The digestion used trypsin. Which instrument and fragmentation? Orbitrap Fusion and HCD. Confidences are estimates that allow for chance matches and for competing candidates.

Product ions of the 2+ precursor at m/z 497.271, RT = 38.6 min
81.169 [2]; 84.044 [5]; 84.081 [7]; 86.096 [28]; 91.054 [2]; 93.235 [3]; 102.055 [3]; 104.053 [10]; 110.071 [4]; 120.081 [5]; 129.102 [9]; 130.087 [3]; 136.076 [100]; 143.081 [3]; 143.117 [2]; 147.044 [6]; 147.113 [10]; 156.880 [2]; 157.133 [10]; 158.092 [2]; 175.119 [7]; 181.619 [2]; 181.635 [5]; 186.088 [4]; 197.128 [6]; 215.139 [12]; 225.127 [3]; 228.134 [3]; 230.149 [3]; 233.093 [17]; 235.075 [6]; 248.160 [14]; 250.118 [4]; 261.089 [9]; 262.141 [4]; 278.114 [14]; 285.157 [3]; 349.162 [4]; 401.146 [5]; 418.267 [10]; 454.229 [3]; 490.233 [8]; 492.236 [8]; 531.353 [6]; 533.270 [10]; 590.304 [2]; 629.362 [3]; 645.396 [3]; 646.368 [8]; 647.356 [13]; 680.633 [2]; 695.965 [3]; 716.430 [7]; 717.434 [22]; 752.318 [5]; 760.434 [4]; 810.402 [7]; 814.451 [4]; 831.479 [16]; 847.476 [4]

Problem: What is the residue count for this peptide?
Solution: Its length is 9 residues.

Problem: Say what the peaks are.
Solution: 136.076 (Y immonium); 86.096 (L/I immonium); 278.114 (b2); 248.160 (y2); 215.139 (int IT); 418.267 (y4); 147.113 (y1); 129.102 (y1-H2O); 261.089 (b2-NH3); 716.430 (y7); 84.081 (K-NH3 immonium); 531.353 (y5); 197.128 (int IT-H2O); 250.118 (a2); 186.088 (int NA); 228.134 (int NL); 230.149 (y2-H2O); 285.157 (int NLG); 645.396 (y6); 130.087 (y1-NH3); 158.092 (int NA-CO)

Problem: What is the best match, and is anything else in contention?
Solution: YNANLGITK, 0.99

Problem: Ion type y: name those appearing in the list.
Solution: y1, y2, y4, y5, y6 and y7.

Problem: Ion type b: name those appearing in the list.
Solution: b2.

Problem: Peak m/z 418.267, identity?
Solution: The signal at m/z 418.267 is annotated y4: the last 4 residues (GITK), charge 1+.